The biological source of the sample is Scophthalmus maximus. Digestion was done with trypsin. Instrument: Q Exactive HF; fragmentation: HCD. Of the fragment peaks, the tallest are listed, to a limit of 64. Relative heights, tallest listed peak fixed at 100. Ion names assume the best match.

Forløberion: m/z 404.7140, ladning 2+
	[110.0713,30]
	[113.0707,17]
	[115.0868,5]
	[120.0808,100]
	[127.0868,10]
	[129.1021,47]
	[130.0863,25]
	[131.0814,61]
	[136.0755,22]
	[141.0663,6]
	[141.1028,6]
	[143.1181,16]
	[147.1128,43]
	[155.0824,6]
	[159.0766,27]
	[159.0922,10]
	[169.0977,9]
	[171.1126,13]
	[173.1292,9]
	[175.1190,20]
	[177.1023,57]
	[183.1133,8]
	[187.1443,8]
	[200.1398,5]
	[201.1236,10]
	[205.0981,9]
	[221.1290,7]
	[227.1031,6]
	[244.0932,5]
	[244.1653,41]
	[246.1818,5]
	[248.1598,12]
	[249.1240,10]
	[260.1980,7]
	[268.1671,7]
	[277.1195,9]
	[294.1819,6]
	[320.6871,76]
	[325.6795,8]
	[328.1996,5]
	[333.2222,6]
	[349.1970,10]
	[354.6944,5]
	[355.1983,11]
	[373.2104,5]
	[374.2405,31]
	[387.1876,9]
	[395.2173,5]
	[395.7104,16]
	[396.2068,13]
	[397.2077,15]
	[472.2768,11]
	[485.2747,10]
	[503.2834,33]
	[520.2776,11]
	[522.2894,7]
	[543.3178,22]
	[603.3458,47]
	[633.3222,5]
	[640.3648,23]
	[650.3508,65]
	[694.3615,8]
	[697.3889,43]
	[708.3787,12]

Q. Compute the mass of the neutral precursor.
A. The m/z less the proton mass (1.00728), all multiplied by 2, is 807.413 Da.

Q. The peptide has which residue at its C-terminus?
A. Lysine, i.e. K.

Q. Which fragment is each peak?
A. F immonium = 120.08, y6 = 650.35, a2 = 131.08, y1-H2O = 129.10, y1 = 147.11, y5 = 503.28, y4 = 374.24, b2 = 159.08, y1-NH3 = 130.09, precursor-H2O^2+ = 395.71, y5-H2O = 485.27, y6^2+ = 325.68, y2 = 260.20, b2-H2O = 141.07, y6-NH3 = 633.32, internal EGG = 244.09

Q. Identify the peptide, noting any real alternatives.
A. GTFEGGLK [probable, 95%]

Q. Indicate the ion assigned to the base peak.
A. The peak at m/z 120.0808 is F immonium: the immonium ion of phenylalanine.

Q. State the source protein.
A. Succinate--CoA ligase [ADP-forming] subunit beta, mitochondrial (SUCLA2, A0A8D3AE40), residues 146 to 153 (other genes whose proteins hold it: 1).

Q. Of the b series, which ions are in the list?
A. b2.

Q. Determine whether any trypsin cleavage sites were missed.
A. Count: 0.